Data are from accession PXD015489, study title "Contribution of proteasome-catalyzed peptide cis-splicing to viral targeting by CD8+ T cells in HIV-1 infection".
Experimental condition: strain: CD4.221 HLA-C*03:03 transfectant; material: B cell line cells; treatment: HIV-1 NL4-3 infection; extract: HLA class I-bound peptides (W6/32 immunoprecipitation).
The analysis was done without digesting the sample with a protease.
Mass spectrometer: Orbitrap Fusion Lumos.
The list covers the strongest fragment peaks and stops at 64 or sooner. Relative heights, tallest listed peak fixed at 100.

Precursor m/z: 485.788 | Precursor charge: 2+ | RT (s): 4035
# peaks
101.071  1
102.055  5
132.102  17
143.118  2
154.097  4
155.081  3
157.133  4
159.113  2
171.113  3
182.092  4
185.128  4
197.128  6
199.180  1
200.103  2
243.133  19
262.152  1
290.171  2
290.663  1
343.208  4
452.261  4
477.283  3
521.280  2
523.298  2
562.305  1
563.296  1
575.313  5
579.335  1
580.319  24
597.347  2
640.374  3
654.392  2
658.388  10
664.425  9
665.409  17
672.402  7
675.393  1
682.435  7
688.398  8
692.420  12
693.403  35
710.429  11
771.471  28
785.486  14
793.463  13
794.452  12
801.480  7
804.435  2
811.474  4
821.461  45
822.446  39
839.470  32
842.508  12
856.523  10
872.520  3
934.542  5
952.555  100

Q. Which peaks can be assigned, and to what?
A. 101.071 -> a1; 102.055 -> immonium E; 132.102 -> y1; 143.118 -> GL-CO internal; 157.133 -> AI-CO internal; 171.113 -> GL internal; 182.092 -> b2-H2O; 185.128 -> AI internal; 200.103 -> b2; 243.133 -> y2-H2O; 262.152 -> b5-NH3++; 290.171 -> b6-H2O++; 290.663 -> b6-NH3++; 452.261 -> b4-NH3; 523.298 -> b5-NH3; 579.335 -> b6-H2O; 580.319 -> b6-NH3; 597.347 -> b6; 640.374 -> y6-H2O; 658.388 -> y6; 682.435 -> a7; 692.420 -> b7-H2O; 693.403 -> b7-NH3; 710.429 -> b7; 771.471 -> y7; 811.474 -> a8; 821.461 -> b8-H2O; 822.446 -> b8-NH3; 839.470 -> b8; 842.508 -> y8

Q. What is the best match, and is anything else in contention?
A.
  QAIRAGLEL (prob. 0.99)